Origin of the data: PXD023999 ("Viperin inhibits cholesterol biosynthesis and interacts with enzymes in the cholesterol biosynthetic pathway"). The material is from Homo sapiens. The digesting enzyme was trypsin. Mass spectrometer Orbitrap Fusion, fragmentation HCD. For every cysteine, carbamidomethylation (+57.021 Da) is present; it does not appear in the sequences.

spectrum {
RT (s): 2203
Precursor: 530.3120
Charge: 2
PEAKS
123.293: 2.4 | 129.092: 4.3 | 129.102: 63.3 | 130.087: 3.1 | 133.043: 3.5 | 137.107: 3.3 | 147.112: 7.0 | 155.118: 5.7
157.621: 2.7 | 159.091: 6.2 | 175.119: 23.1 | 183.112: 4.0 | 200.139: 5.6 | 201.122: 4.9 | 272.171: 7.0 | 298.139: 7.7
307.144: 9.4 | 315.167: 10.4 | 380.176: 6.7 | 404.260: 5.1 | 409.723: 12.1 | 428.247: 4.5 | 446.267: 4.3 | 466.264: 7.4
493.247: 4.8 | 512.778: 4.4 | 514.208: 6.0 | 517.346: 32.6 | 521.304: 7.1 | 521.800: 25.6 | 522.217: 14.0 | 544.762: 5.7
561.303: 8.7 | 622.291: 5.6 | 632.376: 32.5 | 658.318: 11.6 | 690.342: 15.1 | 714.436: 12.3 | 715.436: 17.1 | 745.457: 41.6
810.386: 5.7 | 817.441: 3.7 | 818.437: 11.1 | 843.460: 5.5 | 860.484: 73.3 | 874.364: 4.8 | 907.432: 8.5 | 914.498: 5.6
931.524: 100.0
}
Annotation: y1 (175.119) | b2-NH3 (183.112) | b2 (200.139) | b3-NH3 (298.139) | b3 (315.167) | y3 (404.260) | b4 (428.247) | y8^2+ (466.264) | y4 (517.346) | prec-H2O^2+ (521.304) | prec-NH3^2+ (521.800) | y5 (632.376) | y6 (745.457) | y7-NH3 (843.460) | y7 (860.484) | y8-NH3 (914.498) | y8 (931.524)
Putative IDs: {"KADIDLTKR": "very strong"}
Modified residues: none
Chemical formula: C45H82N14O15
Theoretical neutral mass: 1058.6084 Da
Mass error: +1.0 ppm
Share of listed intensity explained: 58%
Cleavages seen: 7 of 8
Protein match: Small ribosomal subunit protein uS13 (RPS18, P62269)
Taxon: Homo sapiens
Residues the ladder does not order: T7-K8